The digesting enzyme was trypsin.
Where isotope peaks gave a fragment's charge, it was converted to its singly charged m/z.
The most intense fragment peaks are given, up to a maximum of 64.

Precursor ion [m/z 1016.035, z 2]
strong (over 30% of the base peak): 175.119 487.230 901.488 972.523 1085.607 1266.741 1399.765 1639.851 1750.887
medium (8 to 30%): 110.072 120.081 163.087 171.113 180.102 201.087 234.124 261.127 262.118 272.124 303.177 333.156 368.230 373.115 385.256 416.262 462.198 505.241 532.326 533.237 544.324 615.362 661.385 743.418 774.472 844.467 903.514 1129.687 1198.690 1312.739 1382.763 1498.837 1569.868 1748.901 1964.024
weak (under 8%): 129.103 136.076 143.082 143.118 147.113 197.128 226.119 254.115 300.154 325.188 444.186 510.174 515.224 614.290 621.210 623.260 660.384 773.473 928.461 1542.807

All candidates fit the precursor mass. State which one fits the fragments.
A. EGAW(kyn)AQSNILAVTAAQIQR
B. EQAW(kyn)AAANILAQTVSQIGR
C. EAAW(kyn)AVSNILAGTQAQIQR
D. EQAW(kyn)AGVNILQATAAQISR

The answer is EAAW(kyn)AVSNILAGTQAQIQR, option C.

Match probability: 0.90
Labelled peaks:
- internal AA, 143.082
- internal AV-28, 143.118
- internal AV, 171.113
- y1, 175.119
- b2, 201.087
- internal AW(kyn)-28, 234.124
- b3-18, 254.115
- internal AW(kyn), 262.118
- b3, 272.124
- y2, 303.177
- internal AAW(kyn), 333.156
- y3, 416.262
- b4-18, 444.186
- b4, 462.198
- a5, 505.241
- b5-18, 515.224
- b5, 533.237
- y4, 544.324
- b6-18, 614.290
- y5, 615.362
- y6, 743.418
- y7, 844.467
- y8, 901.488
- b9-18, 928.461
- y9, 972.523
- y10, 1085.607
- y11, 1198.690
- y12, 1312.739
- y13, 1399.765
- y14, 1498.837
- y15, 1569.868